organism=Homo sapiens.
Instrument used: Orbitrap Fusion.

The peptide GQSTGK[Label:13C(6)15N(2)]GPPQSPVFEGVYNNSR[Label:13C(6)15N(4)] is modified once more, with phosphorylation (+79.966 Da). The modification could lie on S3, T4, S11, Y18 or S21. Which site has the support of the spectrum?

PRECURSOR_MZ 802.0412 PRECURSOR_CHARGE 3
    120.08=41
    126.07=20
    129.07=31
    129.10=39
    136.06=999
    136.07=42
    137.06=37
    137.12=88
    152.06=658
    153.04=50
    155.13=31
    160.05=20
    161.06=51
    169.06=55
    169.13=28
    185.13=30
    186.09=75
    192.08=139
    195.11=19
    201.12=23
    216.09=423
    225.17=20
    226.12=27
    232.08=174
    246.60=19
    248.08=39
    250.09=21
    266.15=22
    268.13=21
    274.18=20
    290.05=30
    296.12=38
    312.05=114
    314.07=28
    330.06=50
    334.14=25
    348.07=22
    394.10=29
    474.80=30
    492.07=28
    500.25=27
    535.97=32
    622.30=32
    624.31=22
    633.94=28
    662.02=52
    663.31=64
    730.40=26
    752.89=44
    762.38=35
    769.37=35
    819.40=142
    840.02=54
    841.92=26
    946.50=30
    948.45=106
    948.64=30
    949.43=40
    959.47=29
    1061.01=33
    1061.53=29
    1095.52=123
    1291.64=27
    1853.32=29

When tested against b7+ at 624.31 and b10+ at 946.50, the placement at S11 holds and the placement at T4 does not. A fit to y7+ at 819.40, y8+ at 948.45 and y9+ at 1095.52 is obtained with S11 and not with Y18. Modification at S11 explains b7+ at 624.31 and b10+ at 946.50; modification at S3 does not. The site is S11, that is, GQSTGK[Label:13C(6)15N(2)]GPPQS[Phospho]PVFEGVYNNSR[Label:13C(6)15N(4)].

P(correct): 99%
Fragment annotation:
mz,ion
120.08,immonium F
136.07,immonium Y
169.06,b2-NH3+
185.13,y1+
186.09,b2+
500.25,y4+
624.31,b7+
663.31,y5+
762.38,y6+
769.37,parent-H3PO4+++
819.40,y7+
841.92,y15-H3PO4++
946.50,b10+
948.45,y8+
1061.01,y20-H3PO4++
1061.53,b21-H3PO4++
1095.52,y9+
1291.64,y11+